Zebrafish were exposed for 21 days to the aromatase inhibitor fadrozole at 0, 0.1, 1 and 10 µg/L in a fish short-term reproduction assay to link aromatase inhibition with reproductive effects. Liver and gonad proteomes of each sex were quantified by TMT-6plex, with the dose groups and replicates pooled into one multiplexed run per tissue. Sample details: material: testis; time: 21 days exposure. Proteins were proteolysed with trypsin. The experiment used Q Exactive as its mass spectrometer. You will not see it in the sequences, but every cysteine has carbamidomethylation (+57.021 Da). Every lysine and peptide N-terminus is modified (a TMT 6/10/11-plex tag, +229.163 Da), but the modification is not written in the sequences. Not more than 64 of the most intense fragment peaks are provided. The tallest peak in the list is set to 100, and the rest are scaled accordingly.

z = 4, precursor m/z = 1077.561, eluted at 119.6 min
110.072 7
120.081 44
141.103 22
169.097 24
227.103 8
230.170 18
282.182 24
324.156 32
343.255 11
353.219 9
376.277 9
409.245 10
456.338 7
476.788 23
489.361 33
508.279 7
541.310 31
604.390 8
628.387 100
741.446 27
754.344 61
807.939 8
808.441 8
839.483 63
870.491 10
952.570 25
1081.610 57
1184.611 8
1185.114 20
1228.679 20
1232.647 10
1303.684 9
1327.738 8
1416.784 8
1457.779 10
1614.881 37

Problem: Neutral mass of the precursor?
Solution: Evaluating 4 × (m/z − 1.00728) gives 4306.215 Da.

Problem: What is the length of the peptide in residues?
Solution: Number of residues: 35.

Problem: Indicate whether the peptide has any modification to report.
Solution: No, there is none to report.

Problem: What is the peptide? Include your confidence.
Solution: LIGDPNLEFVEMPALAPPEIAMDPTLAAQYEHDLK, probability 0.99

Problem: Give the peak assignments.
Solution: y1 at 376.277, y2 at 489.361, y3 at 604.390, y4 at 741.446, y5 at 870.491, y8 at 1232.647, y9 at 1303.684, y12 at 1614.881, y12^2+ at 807.939, y19^2+ at 1184.611, b1 at 343.255, b2 at 456.338, b4 at 628.387, b6 at 839.483, b7 at 952.570, b8 at 1081.610, b9 at 1228.679, b10 at 1327.738, y6-18^2+ at 508.279, PA-28 internal at 141.103, PA internal at 169.097, PE internal at 227.103, PAL internal at 282.182, PPE internal at 324.156, PALA internal at 353.219, immonium H at 110.072, immonium F at 120.081, cleaved tag at 230.170, y12^2+ isotope at 808.441, y19^2+ isotope at 1185.114

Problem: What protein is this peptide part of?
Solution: GTP-binding nuclear protein Ran (ran, P79735), residues 167 to 201.

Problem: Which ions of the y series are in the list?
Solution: y1, y2, y3, y4, y5, y8, y9, y12 and y19.